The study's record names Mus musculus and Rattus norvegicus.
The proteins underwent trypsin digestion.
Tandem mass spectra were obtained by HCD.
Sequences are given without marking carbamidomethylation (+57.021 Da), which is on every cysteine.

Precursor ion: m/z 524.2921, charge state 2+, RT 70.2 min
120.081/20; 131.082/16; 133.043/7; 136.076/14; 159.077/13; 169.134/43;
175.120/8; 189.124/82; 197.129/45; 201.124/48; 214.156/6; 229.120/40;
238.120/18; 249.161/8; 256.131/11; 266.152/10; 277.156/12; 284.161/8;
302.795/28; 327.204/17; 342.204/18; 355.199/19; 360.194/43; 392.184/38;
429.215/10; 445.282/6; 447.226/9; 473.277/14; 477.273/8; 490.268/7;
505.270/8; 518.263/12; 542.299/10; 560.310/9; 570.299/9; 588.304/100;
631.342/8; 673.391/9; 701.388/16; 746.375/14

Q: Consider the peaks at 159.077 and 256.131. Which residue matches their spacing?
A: The interval measures 97.054 and matches proline (P), residue mass 97.053.

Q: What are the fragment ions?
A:
a2 131.082
imm. Y 136.076
b2 159.077
y2 189.124
b3-18 238.120
b3 256.131
internal-SPV-18 266.152
internal-SPV 284.161
a4 327.204
internal-LDI 342.204
b4 355.199
internal-PVY 360.194
internal-YLD 392.184
internal-SPVY 447.226
internal-PVYL 473.277
a5 490.268
internal-YLDI 505.270
b5 518.263
internal-PVYLD 588.304
b6 631.342
internal-PVYLDI 701.388
b7 746.375

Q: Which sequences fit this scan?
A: ASPVYLDILG, probability 99%

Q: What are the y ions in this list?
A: y2.

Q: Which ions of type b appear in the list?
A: b2, b3, b4, b5, b6 and b7.

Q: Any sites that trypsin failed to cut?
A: Missed sites: 0.